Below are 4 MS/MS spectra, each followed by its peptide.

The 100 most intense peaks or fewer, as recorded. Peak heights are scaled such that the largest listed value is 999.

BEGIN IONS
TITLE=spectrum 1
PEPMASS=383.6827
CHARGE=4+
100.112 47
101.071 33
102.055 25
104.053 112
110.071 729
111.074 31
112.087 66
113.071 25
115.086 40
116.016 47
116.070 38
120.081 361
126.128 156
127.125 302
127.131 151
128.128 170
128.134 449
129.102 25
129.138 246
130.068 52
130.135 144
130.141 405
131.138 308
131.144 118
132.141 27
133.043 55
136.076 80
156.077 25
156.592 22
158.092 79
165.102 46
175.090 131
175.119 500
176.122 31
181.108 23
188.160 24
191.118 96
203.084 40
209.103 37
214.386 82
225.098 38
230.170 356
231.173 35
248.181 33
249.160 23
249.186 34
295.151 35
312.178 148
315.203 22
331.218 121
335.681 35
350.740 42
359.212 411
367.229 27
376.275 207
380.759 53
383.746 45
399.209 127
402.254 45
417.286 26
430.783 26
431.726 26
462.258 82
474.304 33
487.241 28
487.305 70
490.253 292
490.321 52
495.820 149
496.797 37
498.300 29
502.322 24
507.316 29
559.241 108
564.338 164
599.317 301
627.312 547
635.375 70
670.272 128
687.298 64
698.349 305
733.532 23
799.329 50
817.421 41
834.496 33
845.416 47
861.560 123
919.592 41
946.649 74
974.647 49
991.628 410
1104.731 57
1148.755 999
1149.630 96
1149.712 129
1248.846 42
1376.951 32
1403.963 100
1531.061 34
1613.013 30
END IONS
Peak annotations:
175.119 y(1)
312.178 y(2)
156.592 y(2)^2
399.209 y(3)
559.241 y(4)
687.298 y(5)
359.212 b(1)
490.253 b(2)
627.312 b(3)
698.349 b(4)
845.416 b(5)
487.241 b(6)^2
158.092 y(1)-NH3
295.151 y(2)-NH3
670.272 y(5)-NH3
331.218 a(1)
462.258 a(2)
599.317 a(3)
817.421 a(5)
181.108 internal HA-CO
209.103 internal HA
225.098 internal SH
101.071 Imm-Q
102.055 Imm-E
104.053 Imm-M
110.071 Imm-H
112.087 Imm-R-NH3
120.081 Imm-F
133.043 Imm-C(cam)
230.170 whole tag
126.128 reporter ion
127.125 reporter ion
127.131 reporter ion
128.128 reporter ion
128.134 reporter ion
129.138 reporter ion
130.135 reporter ion
130.141 reporter ion
131.138 reporter ion
131.144 reporter ion
111.074 Imm-H 13C
132.141 reporter ion 13C
176.122 y(1) 13C
231.173 whole tag 13C
Sequence: [TMT6plex]-EMHAFQC[Carbamidomethyl]SHR - 99%
Mods: a TMT 6/10/11-plex tag on the N-terminus and carbamidomethylation on C7
Chemical formula: C61[13C]4H99N20[15N]O18S2
Precursor error: -0.4 ppm
Share of listed intensity explained: 64%
Measured neutral mass: 1530.702 Da
Stretches of unproven order: none

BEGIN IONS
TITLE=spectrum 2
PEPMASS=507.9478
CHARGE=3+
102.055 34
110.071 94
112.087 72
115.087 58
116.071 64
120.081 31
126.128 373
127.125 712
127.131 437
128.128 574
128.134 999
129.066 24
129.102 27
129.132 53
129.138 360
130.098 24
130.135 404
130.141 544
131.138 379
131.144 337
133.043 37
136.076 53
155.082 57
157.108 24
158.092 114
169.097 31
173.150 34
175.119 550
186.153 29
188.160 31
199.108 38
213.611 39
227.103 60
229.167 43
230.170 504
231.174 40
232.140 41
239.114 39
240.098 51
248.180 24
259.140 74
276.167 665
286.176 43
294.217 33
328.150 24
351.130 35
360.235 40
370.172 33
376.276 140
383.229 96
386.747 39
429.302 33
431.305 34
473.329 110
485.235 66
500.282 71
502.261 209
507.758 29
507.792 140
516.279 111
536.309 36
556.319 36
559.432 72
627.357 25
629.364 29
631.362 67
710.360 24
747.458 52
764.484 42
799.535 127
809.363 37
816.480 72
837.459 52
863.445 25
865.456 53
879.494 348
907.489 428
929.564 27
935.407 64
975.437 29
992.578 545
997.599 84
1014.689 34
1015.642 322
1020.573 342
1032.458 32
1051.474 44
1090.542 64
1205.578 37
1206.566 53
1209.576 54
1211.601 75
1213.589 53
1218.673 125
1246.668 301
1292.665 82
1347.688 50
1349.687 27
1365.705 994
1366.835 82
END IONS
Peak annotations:
175.119 y(1)
276.167 y(2)
502.261 y(4)
935.407 y(7)
294.217 b(1)^2
747.458 b(2)
907.489 b(3)
1020.573 b(4)
1246.668 b(6)
157.108 y(1)-H2O
158.092 y(1)-NH3
259.140 y(2)-NH3
485.235 y(4)-NH3
559.432 a(1)
879.494 a(3)
992.578 a(4)
1218.673 a(6)
328.150 internal PET
102.055 Imm-E
112.087 Imm-R-NH3
133.043 Imm-C(cam)
230.170 whole tag
126.128 reporter ion
127.125 reporter ion
127.131 reporter ion
128.128 reporter ion
128.134 reporter ion
129.132 reporter ion
129.138 reporter ion
130.135 reporter ion
130.141 reporter ion
131.138 reporter ion
131.144 reporter ion
231.174 whole tag 13C
Sequence: [TMT6plex]-K[TMT6plex]C[Carbamidomethyl]C[Carbamidomethyl]IPETR - 99%
Mods: a TMT 6/10/11-plex tag on the N-terminus, a TMT 6/10/11-plex tag on K1, carbamidomethylation on C2 and carbamidomethylation on C3
Chemical formula: C58[13C]8H114N16[15N]2O18S2
Precursor error: +0.4 ppm
Share of listed intensity explained: 68%
Measured neutral mass: 1520.822 Da
Stretches of unproven order: P5-E6

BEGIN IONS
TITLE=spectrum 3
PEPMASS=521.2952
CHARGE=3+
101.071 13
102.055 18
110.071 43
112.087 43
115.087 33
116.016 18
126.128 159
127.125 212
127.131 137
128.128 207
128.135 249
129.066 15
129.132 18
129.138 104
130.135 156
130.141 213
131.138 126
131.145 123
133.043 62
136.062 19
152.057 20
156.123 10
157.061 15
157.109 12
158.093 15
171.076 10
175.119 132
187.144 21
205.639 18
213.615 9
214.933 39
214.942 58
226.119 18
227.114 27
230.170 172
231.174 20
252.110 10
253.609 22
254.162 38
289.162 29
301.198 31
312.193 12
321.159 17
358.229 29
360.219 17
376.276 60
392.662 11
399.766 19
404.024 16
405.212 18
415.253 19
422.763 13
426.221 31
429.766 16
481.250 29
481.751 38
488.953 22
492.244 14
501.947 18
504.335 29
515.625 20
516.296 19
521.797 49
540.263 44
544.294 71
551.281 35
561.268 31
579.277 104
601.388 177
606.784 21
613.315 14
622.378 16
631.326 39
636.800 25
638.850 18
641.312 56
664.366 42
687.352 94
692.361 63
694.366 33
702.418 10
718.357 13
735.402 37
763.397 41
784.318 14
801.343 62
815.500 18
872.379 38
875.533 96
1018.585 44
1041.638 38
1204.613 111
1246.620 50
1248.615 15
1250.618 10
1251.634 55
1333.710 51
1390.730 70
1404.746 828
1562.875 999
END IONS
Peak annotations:
376.276 y(1)
504.335 y(2)
601.388 y(3)
301.198 y(3)^2
422.763 y(5)^2
1018.585 y(7)
358.229 b(2)
415.253 b(3)
544.294 b(4)
631.326 b(5)
718.357 b(6)
481.250 b(8)^2
613.315 b(5)-H2O
516.296 a(4)
515.625 parent-NH3^3
101.071 Imm-Q
102.055 Imm-E
112.087 Imm-R-NH3
230.170 whole tag
126.128 reporter ion
127.125 reporter ion
127.131 reporter ion
128.128 reporter ion
128.135 reporter ion
129.132 reporter ion
129.138 reporter ion
130.135 reporter ion
130.141 reporter ion
131.138 reporter ion
131.145 reporter ion
231.174 whole tag 13C
Sequence: [TMT6plex]-GAGESSSRPQK[TMT6plex] - 90%
Mods: a TMT 6/10/11-plex tag on the N-terminus and a TMT 6/10/11-plex tag on K11
Chemical formula: C59[13C]8H114N18[15N]2O22
Precursor error: +0.8 ppm
Share of listed intensity explained: 39%
Measured neutral mass: 1560.864 Da
Stretches of unproven order: G1-A2, S7-R8

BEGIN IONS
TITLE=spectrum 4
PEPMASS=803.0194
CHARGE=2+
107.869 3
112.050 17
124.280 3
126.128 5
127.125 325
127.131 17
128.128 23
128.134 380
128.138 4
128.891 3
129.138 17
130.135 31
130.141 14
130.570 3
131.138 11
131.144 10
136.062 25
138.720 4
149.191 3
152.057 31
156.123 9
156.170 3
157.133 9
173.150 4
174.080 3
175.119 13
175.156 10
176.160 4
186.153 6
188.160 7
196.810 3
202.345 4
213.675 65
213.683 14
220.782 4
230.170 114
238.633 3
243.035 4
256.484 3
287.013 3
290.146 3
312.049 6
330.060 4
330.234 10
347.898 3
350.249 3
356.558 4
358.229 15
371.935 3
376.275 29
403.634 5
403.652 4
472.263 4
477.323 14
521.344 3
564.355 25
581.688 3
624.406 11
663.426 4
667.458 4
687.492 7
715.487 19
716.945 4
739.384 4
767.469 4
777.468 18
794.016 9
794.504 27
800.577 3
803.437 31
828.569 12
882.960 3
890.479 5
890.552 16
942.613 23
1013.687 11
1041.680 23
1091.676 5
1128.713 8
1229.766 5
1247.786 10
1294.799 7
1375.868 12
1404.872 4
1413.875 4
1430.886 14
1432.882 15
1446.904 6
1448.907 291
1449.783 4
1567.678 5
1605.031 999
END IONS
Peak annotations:
376.275 y(1)
477.323 y(2)
564.355 y(3)
663.426 y(4)
777.468 y(5)
890.552 y(6)
624.406 y(7)^2
358.229 b(1)
715.487 b(2)
828.569 b(3)
942.613 b(4)
1041.680 b(5)
521.344 b(5)^2
1128.713 b(6)
1229.766 b(7)
330.234 a(1)
687.492 a(2)
800.577 a(3)
1013.687 a(5)
794.016 parent-H2O^2
794.504 parent-NH3^2
1605.031 parent
230.170 whole tag
126.128 reporter ion
127.125 reporter ion
127.131 reporter ion
128.128 reporter ion
128.134 reporter ion
128.138 reporter ion
129.138 reporter ion
130.135 reporter ion
130.141 reporter ion
131.138 reporter ion
131.144 reporter ion
Sequence: [TMT6plex]-QK[TMT6plex]LNVSTK[TMT6plex] - 90%
Mods: a TMT 6/10/11-plex tag on the N-terminus, a TMT 6/10/11-plex tag on K2 and a TMT 6/10/11-plex tag on K8
Chemical formula: C63[13C]12H132N15[15N]3O19
Precursor error: +0.8 ppm
Share of listed intensity explained: 75%
Measured neutral mass: 1604.024 Da
Stretches of unproven order: none

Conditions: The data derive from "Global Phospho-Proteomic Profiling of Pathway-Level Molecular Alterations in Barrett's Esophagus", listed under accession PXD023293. Origin (species): Homo sapiens. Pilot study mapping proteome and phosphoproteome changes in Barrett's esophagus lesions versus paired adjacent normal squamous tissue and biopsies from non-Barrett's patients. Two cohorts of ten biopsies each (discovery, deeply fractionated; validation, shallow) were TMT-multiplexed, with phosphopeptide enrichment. Proteins were cut into peptides with trypsin. Instrument used: Q Exactive HF-X. Fragment peaks have been charge-reduced to 1+ wherever their charge could be determined.